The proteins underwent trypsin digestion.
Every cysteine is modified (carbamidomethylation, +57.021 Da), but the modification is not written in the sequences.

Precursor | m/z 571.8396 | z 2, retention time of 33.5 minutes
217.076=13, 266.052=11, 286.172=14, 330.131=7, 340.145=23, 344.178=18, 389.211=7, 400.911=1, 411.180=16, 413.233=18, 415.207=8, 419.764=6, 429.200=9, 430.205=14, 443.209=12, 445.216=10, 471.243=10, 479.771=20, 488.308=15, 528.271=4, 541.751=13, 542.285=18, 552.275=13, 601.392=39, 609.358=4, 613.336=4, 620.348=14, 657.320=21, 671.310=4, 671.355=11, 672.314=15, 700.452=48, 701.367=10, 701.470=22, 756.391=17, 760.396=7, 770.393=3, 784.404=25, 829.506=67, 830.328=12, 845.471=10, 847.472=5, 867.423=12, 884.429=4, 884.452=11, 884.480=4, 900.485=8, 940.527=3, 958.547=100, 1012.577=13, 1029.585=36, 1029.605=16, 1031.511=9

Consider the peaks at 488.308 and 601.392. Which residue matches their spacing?
The spacing comes out at 113.084. That corresponds to leucine or isoleucine (L/I), residue mass 113.084.

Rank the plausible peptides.
LAEEVLEVIK (prob. 0.99)

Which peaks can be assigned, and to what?
488.308  y4
601.392  y5
700.452  y6
829.506  y7
958.547  y8
479.771  y8(2+)
1029.585  y9
443.209  b4
542.285  b5
784.404  b7
940.527  y8-H2O
286.172  a3
330.131  internal AEE
429.200  internal AEEV
471.243  internal EEVL

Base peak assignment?
The m/z 958.547 peak is y8, meaning the last 8 residues (EEVLEVIK), charge 1+.

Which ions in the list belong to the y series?
y4, y5, y6, y7, y8 and y9.

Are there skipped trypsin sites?
There are none.

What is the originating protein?
Lipase ROG1 (LOC104225786, A0A1U7W7F1, Nicotiana sylvestris), residues 90 to 99 (other genes whose proteins hold it: 4).